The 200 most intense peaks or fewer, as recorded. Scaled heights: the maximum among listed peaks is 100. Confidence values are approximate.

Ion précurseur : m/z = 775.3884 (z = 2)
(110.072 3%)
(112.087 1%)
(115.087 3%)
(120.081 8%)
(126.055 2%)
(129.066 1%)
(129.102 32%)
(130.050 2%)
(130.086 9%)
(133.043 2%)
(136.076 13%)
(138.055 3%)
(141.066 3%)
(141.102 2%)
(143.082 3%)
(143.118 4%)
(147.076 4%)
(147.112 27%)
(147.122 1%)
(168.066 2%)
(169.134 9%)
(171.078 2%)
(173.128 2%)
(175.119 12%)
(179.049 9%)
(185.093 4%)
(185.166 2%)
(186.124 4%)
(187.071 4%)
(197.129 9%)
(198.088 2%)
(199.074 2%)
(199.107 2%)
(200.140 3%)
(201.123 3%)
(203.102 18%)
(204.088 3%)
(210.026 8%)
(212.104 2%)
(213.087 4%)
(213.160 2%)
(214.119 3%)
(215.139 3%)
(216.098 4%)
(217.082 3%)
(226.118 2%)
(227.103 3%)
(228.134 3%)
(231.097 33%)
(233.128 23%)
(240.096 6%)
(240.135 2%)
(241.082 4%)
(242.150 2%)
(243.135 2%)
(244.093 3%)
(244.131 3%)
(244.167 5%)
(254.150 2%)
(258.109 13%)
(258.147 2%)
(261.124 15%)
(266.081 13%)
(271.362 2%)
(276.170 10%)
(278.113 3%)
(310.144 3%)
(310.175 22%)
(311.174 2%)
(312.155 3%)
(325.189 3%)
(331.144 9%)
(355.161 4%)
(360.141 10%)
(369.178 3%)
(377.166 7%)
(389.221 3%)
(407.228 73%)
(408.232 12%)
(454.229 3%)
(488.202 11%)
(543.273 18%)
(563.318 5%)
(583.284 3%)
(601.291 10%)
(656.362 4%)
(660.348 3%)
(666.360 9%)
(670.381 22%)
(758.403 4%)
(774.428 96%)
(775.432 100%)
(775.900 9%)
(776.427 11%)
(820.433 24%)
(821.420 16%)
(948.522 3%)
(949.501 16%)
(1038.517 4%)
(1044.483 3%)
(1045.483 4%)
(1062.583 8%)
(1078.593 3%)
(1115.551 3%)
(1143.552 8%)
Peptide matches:
* TEEQLKEEGVPYK (0.99)
Mods: none; Formula: C68H108N16O25; Theoretical neutral mass: 1548.7672 Da; Intensity explained: 44%; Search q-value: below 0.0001; Source protein: Dihydrolipoyl dehydrogenase (dldh, Q803L1); Protein's organism: Danio rerio
Peak assignments: 129.102 = y1-H2O; 130.086 = y1-NH3; 136.076 = Y immonium; 147.112 = y1; 169.134 = internal VP-CO; 187.071 = internal EG; 197.129 = internal VP; 203.102 = a2; 213.087 = b2-H2O; 231.097 = b2; 233.128 = internal PY-CO; 240.096 = internal EQ-H2O; 240.135 = internal KE-H2O; 242.150 = internal QL; 254.150 = internal GVP; 258.109 = internal EQ; 258.147 = internal KE; 261.124 = internal PY; 310.175 = y2; 360.141 = b3; 389.221 = y3-H2O; 407.228 = y3; 408.232 = y3 13C; 488.202 = b4; 563.318 = y5; 601.291 = b5; 660.348 = y11 2+; 949.501 = y8; 1044.483 = b9; 1045.483 = b9 13C; 1062.583 = y9; 1115.551 = a10; 1143.552 = b10

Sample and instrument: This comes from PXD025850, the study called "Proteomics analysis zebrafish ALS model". Sample source (organism): Danio rerio. Experimental condition: material: whole larvae; time: 6 days post fertilization. Enzymatic digestion was performed using trypsin. The instrument in this experiment was Q Exactive.